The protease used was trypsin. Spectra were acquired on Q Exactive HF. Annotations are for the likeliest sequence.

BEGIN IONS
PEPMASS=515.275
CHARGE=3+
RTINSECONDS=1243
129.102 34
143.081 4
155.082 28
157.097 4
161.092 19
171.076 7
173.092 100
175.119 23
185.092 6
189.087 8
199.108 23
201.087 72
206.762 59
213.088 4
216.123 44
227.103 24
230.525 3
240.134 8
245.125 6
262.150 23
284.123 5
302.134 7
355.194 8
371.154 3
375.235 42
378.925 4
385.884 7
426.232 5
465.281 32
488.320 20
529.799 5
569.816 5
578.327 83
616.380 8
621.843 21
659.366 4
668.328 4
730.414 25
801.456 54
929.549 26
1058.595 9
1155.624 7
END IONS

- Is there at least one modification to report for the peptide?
  None to report.

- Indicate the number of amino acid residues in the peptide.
  The peptide has 14 residues.

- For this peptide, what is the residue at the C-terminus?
  Arginine [R].

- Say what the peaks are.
  y(1) +R = 175.12, y(2) +S = 262.15, y(3) +L = 375.24, y(4) +I = 488.32, y(5) +Q = 616.38, y(6) +N = 730.41, y(7) +A = 801.46, y(8) +K = 929.55, y(8)²⁺ = 465.28, y(9) +E = 1058.60, y(9)²⁺ = 529.80, y(10)²⁺ +P = 578.33, y(11)²⁺ +S = 621.84, b(2) +AE = 201.09, b(3) +T = 302.13, y(2)-NH3 = 245.13, y(10)-NH3²⁺ = 569.82, b(3)-H2O = 284.12, b(4)-H2O = 371.15, a(2) = 173.09, SP-CO internal = 157.10, TS-CO internal = 161.09, TS-H2O internal = 171.08, SP internal = 185.09, TS internal = 189.09, PE-CO internal = 199.11, PE internal = 227.10, PEKA internal = 426.23

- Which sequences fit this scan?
  AETSPEKANQILSR [0.99]

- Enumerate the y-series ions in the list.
  y1, y2, y3, y4, y5, y6, y7, y8, y9, y10 and y11.

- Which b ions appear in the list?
  b2 and b3.

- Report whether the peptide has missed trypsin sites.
  1 in total, after K7.

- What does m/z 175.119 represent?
  The peak at m/z 175.119 comes from y(1), that is, the last residue (R), charge 1+.